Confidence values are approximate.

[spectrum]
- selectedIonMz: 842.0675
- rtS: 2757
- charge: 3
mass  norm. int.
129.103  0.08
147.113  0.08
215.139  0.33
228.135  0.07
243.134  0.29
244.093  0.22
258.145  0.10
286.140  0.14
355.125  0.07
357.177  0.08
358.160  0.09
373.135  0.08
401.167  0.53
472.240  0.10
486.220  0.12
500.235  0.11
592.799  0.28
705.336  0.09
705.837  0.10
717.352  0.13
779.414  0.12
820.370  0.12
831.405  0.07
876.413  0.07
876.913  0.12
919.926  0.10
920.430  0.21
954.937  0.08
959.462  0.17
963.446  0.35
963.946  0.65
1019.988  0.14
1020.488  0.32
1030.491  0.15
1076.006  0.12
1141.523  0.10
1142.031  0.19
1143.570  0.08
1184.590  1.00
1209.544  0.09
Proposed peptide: LEDQLSSLNDSLNYQREENEK
Probability correct: 0.90
Chemical formula: C104H166N30O43; Monoisotopic mass: 2523.1725 Da; Backbone bonds with an ion: 9 of 20; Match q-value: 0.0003; Residues whose order the peaks leave open: L1-E2, L8-D10, S11-L12, N13-E20
Interpreted peaks:
y1-H2O: 129.103
y1: 147.113
a2: 215.139
b2: 243.134
y2-H2O: 258.145
EDQ-H2O internal: 355.125
DQL internal: 357.177
b3: 358.160
EDQ internal: 373.135
b4: 486.220
y11++: 705.336
y11++ M+1: 705.837
y14++: 876.413
y14++ M+1: 876.913
y15++: 919.926
y16-NH3++: 954.937
y16++: 963.446
y16++ M+1: 963.946
y17++: 1019.988
y17++ M+1: 1020.488
y19++: 1141.523
y19++ M+1: 1142.031
y9: 1209.544

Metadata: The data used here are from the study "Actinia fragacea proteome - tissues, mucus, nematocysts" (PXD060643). The analysed material came from Actinia fragacea. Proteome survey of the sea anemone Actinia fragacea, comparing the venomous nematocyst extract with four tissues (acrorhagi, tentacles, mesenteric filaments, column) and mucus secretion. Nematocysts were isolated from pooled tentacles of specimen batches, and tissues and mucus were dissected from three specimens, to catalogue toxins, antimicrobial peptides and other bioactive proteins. The sample: extract: SDT buffer protein extract, trypsin digest. Digestion was done with trypsin. MS/MS on Q Exactive HF, fragmentation by HCD.